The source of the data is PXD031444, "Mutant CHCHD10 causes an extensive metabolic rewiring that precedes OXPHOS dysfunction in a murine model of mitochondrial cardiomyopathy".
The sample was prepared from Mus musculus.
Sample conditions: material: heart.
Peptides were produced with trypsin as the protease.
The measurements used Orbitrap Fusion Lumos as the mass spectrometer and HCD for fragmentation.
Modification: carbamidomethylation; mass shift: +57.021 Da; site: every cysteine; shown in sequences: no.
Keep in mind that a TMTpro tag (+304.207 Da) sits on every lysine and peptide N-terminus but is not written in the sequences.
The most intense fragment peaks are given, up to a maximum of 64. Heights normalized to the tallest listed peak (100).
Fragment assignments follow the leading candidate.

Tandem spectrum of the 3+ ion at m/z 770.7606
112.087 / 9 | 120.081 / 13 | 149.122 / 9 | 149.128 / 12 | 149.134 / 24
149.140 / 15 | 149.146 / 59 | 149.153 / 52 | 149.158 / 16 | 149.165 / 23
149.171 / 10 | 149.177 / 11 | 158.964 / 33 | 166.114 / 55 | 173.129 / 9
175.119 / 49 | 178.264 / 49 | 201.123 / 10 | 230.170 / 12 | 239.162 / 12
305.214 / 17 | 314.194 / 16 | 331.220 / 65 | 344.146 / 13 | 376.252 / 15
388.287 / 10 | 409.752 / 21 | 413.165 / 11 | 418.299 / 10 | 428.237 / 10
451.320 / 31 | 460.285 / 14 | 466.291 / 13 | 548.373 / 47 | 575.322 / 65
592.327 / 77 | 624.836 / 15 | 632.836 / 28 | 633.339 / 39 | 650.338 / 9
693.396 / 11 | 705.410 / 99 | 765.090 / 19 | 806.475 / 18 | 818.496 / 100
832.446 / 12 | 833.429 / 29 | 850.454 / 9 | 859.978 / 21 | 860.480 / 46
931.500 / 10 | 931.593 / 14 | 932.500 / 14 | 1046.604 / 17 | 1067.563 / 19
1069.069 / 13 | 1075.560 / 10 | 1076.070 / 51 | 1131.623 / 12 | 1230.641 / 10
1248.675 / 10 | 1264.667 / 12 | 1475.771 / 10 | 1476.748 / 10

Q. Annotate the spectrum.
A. 175.119 (y1); 331.220 (y2); 166.114 (y2^2); 650.338 (y5); 850.454 (y7); 575.322 (y10^2); 1264.667 (y11); 632.836 (y11^2); 859.978 (y15^2); 376.252 (b1); 592.327 (b3); 705.410 (b4); 818.496 (b5); 1046.604 (b7); 1248.675 (b9); 314.194 (y2-NH3); 428.237 (y3-H2O); 832.446 (y7-H2O); 833.429 (y7-NH3); 932.500 (y8-NH3); 1131.623 (y10-H2O); 765.090 (p-NH3^3); 173.129 (SL-CO internal); 201.123 (SL internal); 344.146 (LDD internal); 112.087 (Imm-R-NH3); 120.081 (Imm-F); 305.214 (tag ion); 633.339 (y11^2 M+1)

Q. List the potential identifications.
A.
  ATDLLLDDSLVSLFGN(deam)RR [99%]

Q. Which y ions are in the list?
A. y1, y2, y5, y7, y10, y11 and y15.

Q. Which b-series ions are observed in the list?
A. b1, b3, b4, b5, b7 and b9.

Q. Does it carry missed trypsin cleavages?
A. The enzyme failed to cut after R17, giving a count of 1.